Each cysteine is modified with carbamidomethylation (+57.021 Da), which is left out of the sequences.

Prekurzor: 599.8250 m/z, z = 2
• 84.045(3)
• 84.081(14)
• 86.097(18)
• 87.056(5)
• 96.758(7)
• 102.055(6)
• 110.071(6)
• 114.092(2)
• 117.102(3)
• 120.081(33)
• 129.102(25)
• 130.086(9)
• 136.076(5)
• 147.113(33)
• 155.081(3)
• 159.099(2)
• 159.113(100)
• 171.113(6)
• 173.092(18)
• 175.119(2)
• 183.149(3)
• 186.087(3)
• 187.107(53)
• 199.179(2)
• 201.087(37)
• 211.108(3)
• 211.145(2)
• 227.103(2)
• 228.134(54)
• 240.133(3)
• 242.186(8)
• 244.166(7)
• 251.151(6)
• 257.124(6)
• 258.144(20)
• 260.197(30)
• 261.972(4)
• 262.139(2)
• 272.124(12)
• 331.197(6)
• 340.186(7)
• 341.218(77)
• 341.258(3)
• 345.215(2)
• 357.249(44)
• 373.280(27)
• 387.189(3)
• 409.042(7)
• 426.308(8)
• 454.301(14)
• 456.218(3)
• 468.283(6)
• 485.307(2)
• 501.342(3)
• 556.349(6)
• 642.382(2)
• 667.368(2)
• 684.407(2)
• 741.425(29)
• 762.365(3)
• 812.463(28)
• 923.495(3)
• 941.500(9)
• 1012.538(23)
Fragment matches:
ion	m/z
y1	147.113
y2	260.197
y3	357.249
y8	812.463
y9	941.500
y10	1012.538
b2	187.107
b3	258.144
b4	387.189
y1-H2O	129.102
y1-NH3	130.086
y2-H2O	242.186
y9-H2O	923.495
b3-H2O	240.133
a2	159.113
internal VA	171.113
internal AE-CO	173.092
internal PL-CO	183.149
internal NA	186.087
internal AE	201.087
internal PL	211.145
immonium E-H2O	84.045
immonium K-NH3	84.081
immonium L/I	86.097
immonium N	87.056
immonium E	102.055
Peptide: SVAENGNAVPLK
Conf.: almost certain
PTMs: none; Chemical formula: C51H87N15O18; Share of listed intensity explained: 58%; Cleavages seen: 6 of 11; Protein match: Spondin domain-containing protein (TRIADDRAFT_52699, B3RJW3); Location: 85-96; Measured neutral mass: 1197.635 Da; Order not fixed by the main ion series: S1-V2, N5-V9

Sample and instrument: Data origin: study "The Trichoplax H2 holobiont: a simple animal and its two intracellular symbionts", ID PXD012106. The sample was prepared from Trichoplax sp. H2. Recorded for this sample: material: whole animals. The proteins were cleaved with trypsin. Instrument: Q Exactive; fragmentation: HCD.